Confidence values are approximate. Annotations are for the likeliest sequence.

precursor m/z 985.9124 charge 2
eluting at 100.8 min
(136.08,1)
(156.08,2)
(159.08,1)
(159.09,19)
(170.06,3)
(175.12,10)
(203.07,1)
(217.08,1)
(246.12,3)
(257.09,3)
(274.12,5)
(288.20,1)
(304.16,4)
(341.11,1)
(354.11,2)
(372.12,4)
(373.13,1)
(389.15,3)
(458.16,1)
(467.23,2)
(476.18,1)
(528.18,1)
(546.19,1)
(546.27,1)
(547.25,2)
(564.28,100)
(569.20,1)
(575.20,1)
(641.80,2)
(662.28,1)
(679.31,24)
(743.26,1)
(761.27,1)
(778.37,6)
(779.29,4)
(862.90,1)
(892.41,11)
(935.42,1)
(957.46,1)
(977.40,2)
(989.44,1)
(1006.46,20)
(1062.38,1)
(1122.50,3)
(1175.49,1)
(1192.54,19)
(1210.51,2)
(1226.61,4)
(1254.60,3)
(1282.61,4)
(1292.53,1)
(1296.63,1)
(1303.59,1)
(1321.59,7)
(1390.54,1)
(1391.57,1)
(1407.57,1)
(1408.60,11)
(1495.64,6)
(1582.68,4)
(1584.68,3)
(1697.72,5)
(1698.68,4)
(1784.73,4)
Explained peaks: immonium Y 136.08 | immonium W 159.09 | y1 175.12 | int. SD 203.07 | int. SE 217.08 | a2 246.12 | b2 274.12 | y2 304.16 | b3 389.15 | b4-H2O 458.16 | y3 467.23 | b4 476.18 | y4-H2O 546.27 | y4-NH3 547.25 | y4 564.28 | y5-NH3 662.28 | y5 679.31 | b7-H2O 761.27 | y6 778.37 | b7 779.29 | y7 892.41 | p-NH3(2+) 977.40 | y8-NH3 989.44 | y8 1006.46 | b9-NH3 1062.38 | y9 1192.54 | b11 1292.53 | y10-H2O 1303.59 | y10 1321.59 | y11-NH3 1391.57 | y11 1408.60 | y12 1495.64 | y13 1582.68 | y14 1697.72 | y15 1784.73
Best match: WSDSSSEWNNVDPYER
Estimated probability: 99%
Other contenders: none found
Mods: none
Calculated monoisotopic mass: 1969.8078 Da
Intensity explained: 84%
Source protein: Calpain-1 catalytic subunit (CAPN1, P07384)
Residues: 307-322
Organism: Homo sapiens
Residues the ladder does not order: none

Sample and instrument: Sample origin: Homo sapiens. Experimental condition: material: peripheral blood mononuclear cell nuclear extract; treatment: none (nuclear proteome); extract: nuclear extract, FASP digest; method: label-free, SAX fractionation; fraction: SAX pH 3. The method of fragmentation was HCD.